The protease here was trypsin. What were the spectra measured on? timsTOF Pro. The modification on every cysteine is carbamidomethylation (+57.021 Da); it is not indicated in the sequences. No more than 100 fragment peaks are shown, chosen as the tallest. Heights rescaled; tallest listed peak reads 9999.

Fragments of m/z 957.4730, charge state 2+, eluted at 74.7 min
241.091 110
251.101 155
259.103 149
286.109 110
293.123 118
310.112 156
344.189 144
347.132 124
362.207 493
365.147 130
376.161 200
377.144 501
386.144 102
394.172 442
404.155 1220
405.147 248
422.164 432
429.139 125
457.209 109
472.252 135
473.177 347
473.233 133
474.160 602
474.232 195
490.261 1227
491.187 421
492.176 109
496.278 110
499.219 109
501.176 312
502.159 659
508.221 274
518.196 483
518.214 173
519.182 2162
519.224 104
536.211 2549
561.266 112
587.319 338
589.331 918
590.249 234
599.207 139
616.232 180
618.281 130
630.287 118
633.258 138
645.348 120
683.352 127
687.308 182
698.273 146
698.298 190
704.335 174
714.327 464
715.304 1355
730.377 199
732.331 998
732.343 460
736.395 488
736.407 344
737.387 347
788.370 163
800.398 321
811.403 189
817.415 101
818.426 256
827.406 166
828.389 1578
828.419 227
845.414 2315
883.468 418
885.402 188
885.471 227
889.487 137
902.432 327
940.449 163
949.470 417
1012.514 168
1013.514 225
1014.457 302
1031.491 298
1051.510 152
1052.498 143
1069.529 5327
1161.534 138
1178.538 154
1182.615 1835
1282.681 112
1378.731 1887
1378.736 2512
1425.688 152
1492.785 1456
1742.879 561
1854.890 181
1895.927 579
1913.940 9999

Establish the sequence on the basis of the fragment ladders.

With a charge of 2+, the precursor at m/z 957.4730 amounts to 1912.931 Da as a neutral molecule.

y series, read from the C-terminus, starting from water plus a proton (19.018):
y(n) 362.207: +343.189 = a gap, not read here
y(n) 490.261: +128.054 = Q
y(n) 589.331: +99.070 = V
y(n) 736.395: +147.064 = F
y(n) 883.468: +147.073 = F
y(n) 1012.514: +129.046 = E
y(n) 1069.529: +57.015 = G
y(n) 1182.615: +113.086 = L/I
y(n) 1378.736: +196.121 = perhaps P + V (order unknown)
y(n) 1492.785: +114.049 = N
y(n) 1742.879: +250.094 = perhaps S + Y (order unknown)
Gap between the last y ion and the whole peptide (MH+): 171.06 = perhaps G + N (order unknown)

b series (read from the N-terminus; start 1.007, a proton):
b(n) 259.103: +258.096 = a mass that would fit E + E
b(n) 422.164: +163.061 = Y
b(n) 536.211: +114.047 = N
b(n) 633.258: +97.047 = P
b(n) 732.331: +99.073 = V
b(n) 845.414: +113.083 = L/I
b(n) 902.432: +57.018 = G
b(n) 1031.491: +129.059 = E

The complement of y 1742.879 lies 87.04 from b 259.103: S

Together the steps give <gap 171.06>SYNPVLGEFFVQ<gap 343.189>, with each open stretch written as its mass. Any L could be I.

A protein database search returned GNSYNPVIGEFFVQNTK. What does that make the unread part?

171.06 Da is GN, whose residues add up to 171.064.
343.189 Da is NTK, whose residues add up to 343.186.
Its calculated mass is 1912.932 Da, and the precursor gives 1912.931.

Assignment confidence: 99%
Peak identities:
1913.940: precursor
1069.529: y9
536.211: b5
1378.736: y12
845.414: b8
519.182: b5-NH3
1182.615: y10
828.389: b8-NH3
1492.785: y13
715.304: b7-NH3
490.261: y4
404.155: b4-H2O
732.331: b7
589.331: y5
1742.879: y15
362.207: y3
736.395: y6
518.196: b5-H2O
714.327: b7-H2O
394.172: a4
422.164: b4
883.468: y7
902.432: b9
1014.457: b10-NH3
1031.491: b10
405.147: b4-NH3
828.419: y14 2+
474.232: internal YNPV
885.402: b9-NH3
616.232: b6-NH3
704.335: a7
1012.514: y8
827.406: b8-H2O
251.101: internal SY
1178.538: b11
1051.510: y9-H2O
259.103: b3
344.189: y3-H2O
1052.498: y9-NH3
633.258: b6
1161.534: b11-NH3
472.252: y4-H2O
473.233: y4-NH3
365.147: internal NSY
347.132: internal NSY-H2O
241.091: b3-H2O
496.278: internal PVIGE
817.415: a8